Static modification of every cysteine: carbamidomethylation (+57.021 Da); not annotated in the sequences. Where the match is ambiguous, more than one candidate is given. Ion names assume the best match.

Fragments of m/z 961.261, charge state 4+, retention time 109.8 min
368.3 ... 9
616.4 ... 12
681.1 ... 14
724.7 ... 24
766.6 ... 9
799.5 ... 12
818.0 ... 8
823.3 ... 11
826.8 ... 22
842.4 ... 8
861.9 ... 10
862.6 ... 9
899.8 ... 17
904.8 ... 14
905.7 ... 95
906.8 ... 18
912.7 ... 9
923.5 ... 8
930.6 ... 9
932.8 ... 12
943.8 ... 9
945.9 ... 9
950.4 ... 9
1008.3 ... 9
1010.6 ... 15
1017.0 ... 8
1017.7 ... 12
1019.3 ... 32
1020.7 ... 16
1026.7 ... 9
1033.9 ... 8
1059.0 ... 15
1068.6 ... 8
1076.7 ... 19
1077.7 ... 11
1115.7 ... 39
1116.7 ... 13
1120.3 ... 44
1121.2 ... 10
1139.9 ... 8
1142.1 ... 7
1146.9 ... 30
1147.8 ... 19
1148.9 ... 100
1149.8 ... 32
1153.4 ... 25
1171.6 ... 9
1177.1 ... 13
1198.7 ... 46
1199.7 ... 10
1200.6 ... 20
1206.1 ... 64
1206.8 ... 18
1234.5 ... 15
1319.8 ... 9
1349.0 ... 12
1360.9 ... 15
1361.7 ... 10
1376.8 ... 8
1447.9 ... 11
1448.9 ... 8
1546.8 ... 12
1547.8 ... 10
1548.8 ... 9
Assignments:
616.4  y5
923.5  y8
1360.9  y12
681.1  y12^2
826.8  y14^2
1019.3  y18^2
1120.3  y20^2
1148.9  y21^2
799.5  y22^3
1349.0  y25^2
899.8  y25^3
1059.0  y29^3
1115.7  y31^3
1153.4  y32^3
1206.1  y34^3
1033.9  b10
1146.9  b11
1376.8  b13
1447.9  b14
724.7  b14^2
1546.8  b15
1139.9  y21-18^2
368.3  b4-18
1008.3  b20-18^2
905.7  y16^2 or y8-18
1076.7  y19^2 or b31^3
1147.8  b11 M+1
1361.7  y12 M+1
1448.9  b14 M+1
1547.8  b15 M+1
Putative peptide: NLSAIGLNHLITEAVGSDQVSAYKPNPEGIHTIVQR
Estimated confidence: near certain
Chemical formula: C168H273N49O54
Cleavages seen: 15 of 35
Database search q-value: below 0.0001
Protein's organism: Staphylococcus aureus

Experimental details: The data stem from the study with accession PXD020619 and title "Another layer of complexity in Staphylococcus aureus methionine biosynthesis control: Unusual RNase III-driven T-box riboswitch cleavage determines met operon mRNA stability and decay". This sample is of Staphylococcus aureus subsp. aureus str. Newman origin. Sample conditions: strain: Newman; material: cells; medium: chemically defined medium without methionine; treatment: methionine addition after methionine deprivation; dose: 10 mM methionine; time: 240 min after methionine addition; method: Orbitrap Elite, label-free. Enzymatic digestion was performed using trypsin. Fragmentation technique: CID. Low-resolution MS/MS; allow 0.5 m/z on fragment masses.